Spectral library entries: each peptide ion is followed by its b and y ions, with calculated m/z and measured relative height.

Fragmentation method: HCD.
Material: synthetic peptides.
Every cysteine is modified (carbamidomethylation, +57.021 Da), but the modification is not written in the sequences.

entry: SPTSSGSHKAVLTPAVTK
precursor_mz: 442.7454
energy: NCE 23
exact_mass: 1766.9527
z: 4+
ms2:
  147.11: 6.0  # y1
  185.09: 13.0  # b2
  248.16: 6.2  # y2
  258.16: 70.6  # y5^2+
  308.69: 6.9  # y6^2+
  347.23: 7.7  # y3
  373.17: 3.8  # b4
  384.87: 4.2  # b12^3+
  418.27: 13.7  # y4
  418.55: 21.6  # b13^3+
  450.91: 3.2  # b14^3+
  474.58: 2.0  # b15^3+
  515.32: 100.0  # y5
  520.26: 8.8  # b11^2+
  528.63: 15.8  # y16^3+
  541.29: 1.9  # b17^3+
  560.98: 4.5  # y17^3+
  576.80: 10.7  # b12^2+
  616.37: 9.6  # y6
  627.33: 21.9  # b13^2+
  698.40: 1.7  # y14^2+

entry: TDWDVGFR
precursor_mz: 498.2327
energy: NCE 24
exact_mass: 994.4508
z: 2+
ms2:
  175.12: 8.5  # y1
  217.08: 83.7  # b2
  322.19: 4.3  # y2
  379.21: 47.5  # y3
  390.20: 39.9  # y6^2+
  403.16: 11.1  # b3
  447.71: 6.7  # y7^2+
  478.28: 44.9  # y4
  518.19: 15.6  # b4
  593.30: 62.5  # y5
  617.26: 6.1  # b5
  779.38: 100.0  # y6
  894.41: 11.7  # y7

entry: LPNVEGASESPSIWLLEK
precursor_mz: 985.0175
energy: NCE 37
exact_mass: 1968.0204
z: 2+
ms2:
  147.11: 37.4  # y1
  211.14: 60.0  # b2
  276.16: 44.6  # y2
  325.19: 100.0  # b3
  389.24: 61.8  # y3
  424.26: 35.6  # b4
  502.32: 61.5  # y4
  553.30: 24.4  # b5
  610.32: 8.1  # b6
  681.36: 10.7  # b7
  688.40: 95.9  # y5
  768.39: 3.3  # b8
  801.49: 15.3  # y6
  888.52: 6.1  # y7
  897.43: 17.3  # b9
  984.46: 18.3  # b10
  985.57: 49.4  # y8
  1072.60: 27.3  # y9
  1168.55: 19.3  # b12
  1201.65: 7.6  # y10
  1281.63: 14.8  # b13
  1288.68: 18.7  # y11
  1359.72: 3.1  # y12
  1416.74: 27.8  # y13
  1545.78: 17.8  # y14
  1644.85: 2.5  # y15

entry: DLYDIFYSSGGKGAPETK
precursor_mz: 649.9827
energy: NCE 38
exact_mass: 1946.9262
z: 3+
ms2:
  147.11: 37.1  # y1
  229.12: 100.0  # b2
  248.16: 52.3  # y2
  377.20: 3.6  # y3
  392.18: 30.0  # b3
  466.25: 2.9  # y10^2+
  474.26: 68.6  # y4
  507.21: 6.0  # b4
  509.76: 12.5  # y11^2+
  591.29: 12.7  # y12^2+
  602.31: 36.3  # y6
  664.83: 13.2  # y13^2+
  730.41: 10.0  # y7
  787.43: 5.7  # y8
  844.45: 17.5  # y9
  931.48: 22.9  # y10
  1018.52: 49.2  # y11
  1181.58: 25.3  # y12
  1328.65: 4.5  # y13

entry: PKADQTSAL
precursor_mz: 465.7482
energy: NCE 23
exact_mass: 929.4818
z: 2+
ms2:
  132.10: 54.6  # y1
  203.14: 48.5  # y2
  226.15: 8.5  # b2
  290.17: 8.9  # y3
  297.19: 2.4  # b3
  364.68: 10.1  # b7^2+
  400.20: 30.8  # b8^2+
  412.22: 11.6  # b4
  519.28: 3.9  # y5
  540.28: 12.1  # b5
  641.33: 19.8  # b6
  705.34: 2.0  # y7
  728.36: 56.3  # b7
  799.39: 100.0  # b8
  833.44: 5.3  # y8